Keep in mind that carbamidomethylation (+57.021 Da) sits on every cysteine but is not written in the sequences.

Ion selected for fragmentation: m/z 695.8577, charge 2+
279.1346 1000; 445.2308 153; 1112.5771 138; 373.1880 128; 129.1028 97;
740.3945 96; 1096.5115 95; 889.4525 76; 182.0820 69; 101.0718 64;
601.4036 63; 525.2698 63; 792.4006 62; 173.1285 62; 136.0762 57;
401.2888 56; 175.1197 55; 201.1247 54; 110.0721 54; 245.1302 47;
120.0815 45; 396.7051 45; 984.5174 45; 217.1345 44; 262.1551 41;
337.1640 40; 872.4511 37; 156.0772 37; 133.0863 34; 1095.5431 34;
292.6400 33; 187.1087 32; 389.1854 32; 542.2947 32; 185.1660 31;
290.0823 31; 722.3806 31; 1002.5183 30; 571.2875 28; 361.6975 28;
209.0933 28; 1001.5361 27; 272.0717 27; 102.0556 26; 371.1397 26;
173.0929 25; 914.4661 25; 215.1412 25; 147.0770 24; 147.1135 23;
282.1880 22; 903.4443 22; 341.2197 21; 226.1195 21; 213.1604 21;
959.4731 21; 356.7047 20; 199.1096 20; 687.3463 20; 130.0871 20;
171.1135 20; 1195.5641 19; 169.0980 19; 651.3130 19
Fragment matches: 182.0820 [y1 +Y], 279.1346 [y2 +P], 651.3130 [y5 +PFQ], 542.2947 [b5], 740.3945 [b7 +PT], 984.5174 [b9 +PF], 1112.5771 [b10 +Q], 389.1854 [y3-18], 525.2698 [b5-17], 722.3806 [b7-18], 361.6975 [b7-18^2], 1095.5431 [b10-17], 687.3463 [precursor-17^2], 171.1135 [int PT-28], 199.1096 [int PT], 217.1345 [int PF-28], 226.1195 [int QP], 245.1302 [int PF], 373.1880 [int PFQ], 571.2875 [int PTPFQ], 101.0718 [immonium Q], 120.0815 [immonium F], 136.0762 [immonium Y]
Proposed peptides:
* KADLNPTPFQPY (0.75)
* something else (0.25)

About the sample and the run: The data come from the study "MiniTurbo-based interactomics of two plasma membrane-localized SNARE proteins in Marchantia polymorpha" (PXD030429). Sample organism: Marchantia polymorpha. Proteins were cut into peptides with trypsin. Mass spectrometer: Q Exactive. Fragmentation method: HCD.